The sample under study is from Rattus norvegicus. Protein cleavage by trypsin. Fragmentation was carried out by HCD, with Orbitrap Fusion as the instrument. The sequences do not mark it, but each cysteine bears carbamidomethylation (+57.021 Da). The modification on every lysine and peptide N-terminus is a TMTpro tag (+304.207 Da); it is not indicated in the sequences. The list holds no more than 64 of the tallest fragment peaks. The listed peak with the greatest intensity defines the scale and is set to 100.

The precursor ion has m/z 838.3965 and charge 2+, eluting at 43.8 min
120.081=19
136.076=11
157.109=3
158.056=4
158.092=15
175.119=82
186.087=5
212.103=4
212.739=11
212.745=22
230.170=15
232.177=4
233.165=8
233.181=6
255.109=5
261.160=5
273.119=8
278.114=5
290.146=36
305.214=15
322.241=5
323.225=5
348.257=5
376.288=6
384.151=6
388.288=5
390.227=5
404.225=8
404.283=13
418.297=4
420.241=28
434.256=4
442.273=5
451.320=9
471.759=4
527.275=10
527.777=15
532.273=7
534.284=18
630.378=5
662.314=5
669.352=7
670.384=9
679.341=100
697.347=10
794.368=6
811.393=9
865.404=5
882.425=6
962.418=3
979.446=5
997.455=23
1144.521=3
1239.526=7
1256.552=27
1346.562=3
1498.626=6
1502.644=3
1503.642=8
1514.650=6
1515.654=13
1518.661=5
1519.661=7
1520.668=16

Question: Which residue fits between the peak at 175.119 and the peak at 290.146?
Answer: A residue mass of 115.027, that of aspartate (D), matches the observed gap of 115.027.

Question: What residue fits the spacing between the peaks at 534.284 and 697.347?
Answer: gap=163.063; residue=tyrosine (Y); residue mass=163.063

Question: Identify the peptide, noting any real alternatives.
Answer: DNYNADFLEDR
Assignment confidence: 99%

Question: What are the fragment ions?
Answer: 120.081 (Imm-F), 136.076 (Imm-Y), 157.109 (y1-H2O), 158.092 (y1-NH3), 175.119 (y1), 186.087 (NA internal), 233.165 (FL-CO internal), 261.160 (FL internal), 273.119 (y2-NH3), 278.114 (NY internal), 290.146 (y2), 305.214 (cleaved tag), 420.241 (b1), 532.273 (y4), 534.284 (b2), 662.314 (y5-NH3), 669.352 (a3), 679.341 (y5), 697.347 (b3), 794.368 (y6), 811.393 (b4), 865.404 (y7), 882.425 (b5), 962.418 (y8-NH3), 979.446 (y8), 997.455 (b6), 1144.521 (b7), 1239.526 (y10-NH3), 1256.552 (y10)

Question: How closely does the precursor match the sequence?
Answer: Taking 838.3978 as the calculated m/z, the error equals -1.5 ppm.